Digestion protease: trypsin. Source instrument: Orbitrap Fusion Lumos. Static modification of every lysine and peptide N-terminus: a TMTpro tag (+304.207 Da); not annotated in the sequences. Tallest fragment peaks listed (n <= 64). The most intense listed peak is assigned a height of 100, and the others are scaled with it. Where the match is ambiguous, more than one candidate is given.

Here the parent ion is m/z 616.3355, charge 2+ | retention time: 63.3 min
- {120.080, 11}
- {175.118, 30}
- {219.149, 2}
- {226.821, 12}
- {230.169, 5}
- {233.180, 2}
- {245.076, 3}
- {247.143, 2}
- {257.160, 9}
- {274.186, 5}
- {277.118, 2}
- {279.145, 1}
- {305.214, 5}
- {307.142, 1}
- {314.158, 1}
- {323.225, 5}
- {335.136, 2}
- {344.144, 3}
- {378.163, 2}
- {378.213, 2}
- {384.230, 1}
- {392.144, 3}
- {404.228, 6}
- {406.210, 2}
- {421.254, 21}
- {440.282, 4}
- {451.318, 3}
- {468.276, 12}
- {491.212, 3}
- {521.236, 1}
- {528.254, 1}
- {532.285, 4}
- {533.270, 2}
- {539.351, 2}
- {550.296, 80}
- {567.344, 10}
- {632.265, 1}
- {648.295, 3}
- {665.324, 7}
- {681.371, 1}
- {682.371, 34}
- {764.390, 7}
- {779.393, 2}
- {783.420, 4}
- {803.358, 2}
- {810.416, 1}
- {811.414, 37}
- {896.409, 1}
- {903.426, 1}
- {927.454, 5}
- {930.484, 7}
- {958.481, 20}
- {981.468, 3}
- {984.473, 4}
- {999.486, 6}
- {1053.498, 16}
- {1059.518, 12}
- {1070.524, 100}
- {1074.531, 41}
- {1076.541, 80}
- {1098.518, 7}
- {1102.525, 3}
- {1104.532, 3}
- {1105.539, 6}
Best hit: YVDEFVR (prob. 0.99)
PTMs: only the fixed ones | Chemical formula: C51[13C]7H87N11[15N]2O16 | Calculated mass: 1230.6569 Da | Matched intensity: 50% | Cleavages seen: 6 of 6 | Measured neutral mass: 1230.656 Da | Residues the ladder does not order: none
Annotated peaks: 175.118 (y1); 274.186 (y2); 421.254 (y3); 550.296 (y4); 665.324 (y5); 764.390 (y6); 468.276 (b1); 567.344 (b2); 682.371 (b3); 811.414 (b4); 958.481 (b5); 257.160 (y2-NH3); 404.228 (y3-NH3); 532.285 (y4-H2O); 533.270 (y4-NH3); 648.295 (y5-NH3); 440.282 (a1); 539.351 (a2); 783.420 (a4); 930.484 (a5); 219.149 (int(FV-CO)); 245.076 (int(DE)); 247.143 (int(FV)); 277.118 (int(EF)); 344.144 (int(VDE)); 392.144 (int(DEF)); 491.212 (int(VDEF)); 120.080 (imm F); 305.214 (tag ion)